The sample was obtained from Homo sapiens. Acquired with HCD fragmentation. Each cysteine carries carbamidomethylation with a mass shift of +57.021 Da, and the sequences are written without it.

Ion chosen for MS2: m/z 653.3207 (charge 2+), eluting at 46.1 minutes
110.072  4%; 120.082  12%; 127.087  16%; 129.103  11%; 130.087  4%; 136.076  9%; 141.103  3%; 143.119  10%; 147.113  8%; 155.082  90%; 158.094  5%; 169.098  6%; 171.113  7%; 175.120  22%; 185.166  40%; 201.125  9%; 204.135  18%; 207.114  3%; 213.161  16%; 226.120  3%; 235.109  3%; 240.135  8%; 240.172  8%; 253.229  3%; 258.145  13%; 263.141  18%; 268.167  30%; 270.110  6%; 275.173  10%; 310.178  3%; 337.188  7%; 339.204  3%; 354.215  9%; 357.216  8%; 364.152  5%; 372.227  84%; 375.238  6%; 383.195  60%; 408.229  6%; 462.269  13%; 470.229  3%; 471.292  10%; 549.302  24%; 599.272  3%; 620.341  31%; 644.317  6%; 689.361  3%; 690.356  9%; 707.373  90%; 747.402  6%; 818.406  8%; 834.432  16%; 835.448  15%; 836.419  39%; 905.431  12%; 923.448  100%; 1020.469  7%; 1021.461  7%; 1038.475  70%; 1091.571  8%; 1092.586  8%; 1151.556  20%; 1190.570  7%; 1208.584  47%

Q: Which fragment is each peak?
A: 175.120 is y(1) +R, 375.238 is y(3) +SI, 462.269 is y(4) +S, 549.302 is y(5) +S, 620.341 is y(6) +A, 707.373 is y(7) +S, 836.419 is y(8) +E, 923.448 is y(9) +S, 1038.475 is y(10) +D, 1151.556 is y(11) +L, 1208.584 is y(12) +G, 155.082 is b(2) +PG, 268.167 is b(3) +L, 383.195 is b(4) +D, 470.229 is b(5) +S, 599.272 is b(6) +E, 158.094 is y(1)-NH3, 689.361 is y(7)-H2O, 818.406 is y(8)-H2O, 905.431 is y(9)-H2O, 1020.469 is y(10)-H2O, 1190.570 is y(12)-H2O, 127.087 is a(2), 240.172 is a(3), 644.317 is prec-H2O^2+, 143.119 is internal GL-CO, 171.113 is internal GL, 201.125 is internal SI

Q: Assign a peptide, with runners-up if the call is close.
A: PGLDSESASSSIR [confident]